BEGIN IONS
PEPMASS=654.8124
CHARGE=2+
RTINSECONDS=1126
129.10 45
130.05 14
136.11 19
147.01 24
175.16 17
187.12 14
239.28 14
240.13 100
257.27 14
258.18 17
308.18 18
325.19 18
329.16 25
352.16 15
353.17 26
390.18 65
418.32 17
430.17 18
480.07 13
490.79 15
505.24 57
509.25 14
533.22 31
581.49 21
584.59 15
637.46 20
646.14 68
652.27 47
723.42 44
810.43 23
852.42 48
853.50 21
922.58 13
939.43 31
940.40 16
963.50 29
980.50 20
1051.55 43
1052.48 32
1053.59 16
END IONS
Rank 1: ASVAQEAFDSQR
Reliability: firm, 99%
Mods: none | Matched intensity: 60% | Cleavages seen: 8 of 11 | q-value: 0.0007 | Taxon: Ruminiclostridium cellulolyticum | Order taken from the database: A1-V3, S10-Q11
Peak annotations:
175.16  y_1
390.18  y_3
505.24  y_4
652.27  y_5
723.42  y_6
852.42  y_7
980.50  y_8
490.79  y_8^2+
1051.55  y_9
258.18  b_3
329.16  b_4
353.17  y_6-H2O^2+
963.50  y_8-NH3
240.13  b_3-H2O
646.14  p-H2O^2+
853.50  y_7 isotope
1052.48  y_9 isotope

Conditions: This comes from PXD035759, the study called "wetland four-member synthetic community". Sample details: organism: Ruminiclostridium cellulolyticum + Desulfovibrio vulgaris + Methanospirillum hungatei + Methanosaeta concilii; strain: H10 + Hildenborough + JF-1 + GP6; material: cells (quad-culture cell pellet); medium: modified VM medium with 10 g/L cellulose. The peptides result from digestion with trypsin. The spectra come from LTQ Orbitrap Elite, and fragmentation was by HCD. Fragment masses are of low resolution, good to about 0.5 m/z.